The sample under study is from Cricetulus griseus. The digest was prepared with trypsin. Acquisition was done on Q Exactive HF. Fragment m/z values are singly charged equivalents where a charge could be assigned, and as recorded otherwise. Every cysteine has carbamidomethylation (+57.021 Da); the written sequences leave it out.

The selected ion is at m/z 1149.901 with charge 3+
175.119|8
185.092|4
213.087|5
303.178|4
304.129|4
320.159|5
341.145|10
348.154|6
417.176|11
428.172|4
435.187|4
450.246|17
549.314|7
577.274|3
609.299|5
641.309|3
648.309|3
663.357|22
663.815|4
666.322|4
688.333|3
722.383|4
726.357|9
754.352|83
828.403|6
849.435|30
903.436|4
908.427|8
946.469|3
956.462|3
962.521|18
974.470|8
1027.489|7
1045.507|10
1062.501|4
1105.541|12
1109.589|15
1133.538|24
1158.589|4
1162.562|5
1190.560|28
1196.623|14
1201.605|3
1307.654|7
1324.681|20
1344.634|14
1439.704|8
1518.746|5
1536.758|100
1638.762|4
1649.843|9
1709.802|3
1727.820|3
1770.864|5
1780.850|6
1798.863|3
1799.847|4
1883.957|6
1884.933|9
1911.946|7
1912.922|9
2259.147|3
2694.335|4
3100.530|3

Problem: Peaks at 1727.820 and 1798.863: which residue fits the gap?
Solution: Gap of 71.043 observed, consistent with residue mass 71.037 for alanine (A).

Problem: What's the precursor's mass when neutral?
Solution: 3446.681 Da, which is the difference m/z − 1.00728 multiplied by 3.

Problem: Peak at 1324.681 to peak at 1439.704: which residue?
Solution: The interval measures 115.023 and matches aspartate (D), residue mass 115.027.

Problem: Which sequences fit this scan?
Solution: [+42.0106]-AAYSYRPGPGAGPGPSAGAALPDQSFLWNVFQR
Posterior probability: 99%
Alternative assignments: none

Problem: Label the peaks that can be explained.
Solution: 175.119 is y1 | 303.178 is y2 | 450.246 is y3 | 549.314 is y4 | 663.357 is y5 | 849.435 is y6 | 962.521 is y7 | 1109.589 is y8 | 1196.623 is y9 | 1324.681 is y10 | 1439.704 is y11 | 1536.758 is y12 | 1649.843 is y13 | 2694.335 is y27 | 3100.530 is y30 | 185.092 is b2 | 348.154 is b3 | 435.187 is b4 | 754.352 is b6 | 908.427 is b8 | 1062.501 is b10 | 1133.538 is b11 | 1190.560 is b12 | 1344.634 is b14 | 1727.820 is b19 | 1798.863 is b20 | 1911.946 is b21 | 1307.654 is y10-NH3 | 1518.746 is y12-H2O | 417.176 is b4-H2O | 663.815 is b14-H2O^2 | 1638.762 is b18-H2O | 1709.802 is b19-H2O | 1780.850 is b20-H2O | 320.159 is a3 | 726.357 is a6 | 1105.541 is a11 | 1162.562 is a12 | 1770.864 is a20 | 213.087 is int. PD | 341.145 is int. PDQ | 688.333 is int. PDQSFL

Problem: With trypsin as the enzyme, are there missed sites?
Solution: It has none.